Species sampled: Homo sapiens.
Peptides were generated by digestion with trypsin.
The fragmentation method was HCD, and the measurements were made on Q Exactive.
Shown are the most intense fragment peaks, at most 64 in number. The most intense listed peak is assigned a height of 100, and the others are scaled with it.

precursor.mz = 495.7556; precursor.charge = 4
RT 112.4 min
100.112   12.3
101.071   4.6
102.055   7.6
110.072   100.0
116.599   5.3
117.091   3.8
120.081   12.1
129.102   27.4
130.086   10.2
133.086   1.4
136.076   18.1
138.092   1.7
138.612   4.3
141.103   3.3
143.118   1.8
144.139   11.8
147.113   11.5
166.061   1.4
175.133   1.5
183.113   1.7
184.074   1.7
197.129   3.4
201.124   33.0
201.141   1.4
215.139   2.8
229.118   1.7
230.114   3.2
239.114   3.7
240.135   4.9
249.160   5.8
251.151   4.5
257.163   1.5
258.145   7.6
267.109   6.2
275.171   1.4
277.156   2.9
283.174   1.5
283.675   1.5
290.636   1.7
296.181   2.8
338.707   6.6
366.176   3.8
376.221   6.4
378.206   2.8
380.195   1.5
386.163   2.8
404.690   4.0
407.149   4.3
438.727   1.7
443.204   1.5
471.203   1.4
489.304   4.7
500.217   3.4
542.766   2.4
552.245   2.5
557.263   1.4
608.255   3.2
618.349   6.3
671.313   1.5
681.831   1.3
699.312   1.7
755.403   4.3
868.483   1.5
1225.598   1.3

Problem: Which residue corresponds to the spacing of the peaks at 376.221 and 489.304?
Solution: The two peaks differ by 113.083; this matches leucine or isoleucine (L/I), residue mass 113.084.

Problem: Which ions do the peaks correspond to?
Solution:
| m/z | ion |
|---|---|
| 147.113 | y1 +K |
| 275.171 | y2 +Q |
| 138.092 | y2++ |
| 376.221 | y3 +T |
| 489.304 | y4 +L |
| 618.349 | y5 +E |
| 755.403 | y6 +H |
| 378.206 | y6++ |
| 868.483 | y7 +I |
| 438.727 | y14++++ |
| 229.118 | b2 +DL |
| 366.176 | b3 +H |
| 552.245 | b5 +EG |
| 699.312 | b6 +F |
| 500.217 | b8++ +HY |
| 1225.598 | b10 +II |
| 681.831 | b11++ +H |
| 129.102 | y1-H2O |
| 130.086 | y1-NH3 |
| 257.163 | y2-H2O |
| 258.145 | y2-NH3 |
| 201.124 | a2 |
| 671.313 | a6 |
| 197.129 | int. LT-H2O |
| 215.139 | int. LT |
| 230.114 | int. TQ |
| 239.114 | int. HE-CO |
| 249.160 | int. YI-CO |
| 251.151 | int. LH |
| 267.109 | int. HE |
| 277.156 | int. YI |
| 380.195 | int. LHE |
| 101.071 | imm Q |
| 102.055 | imm E |
| 110.072 | imm H |
| 120.081 | imm F |
| 136.076 | imm Y |

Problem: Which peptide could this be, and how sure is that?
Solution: {"DLHEGFHYIIHELTQK": 0.99}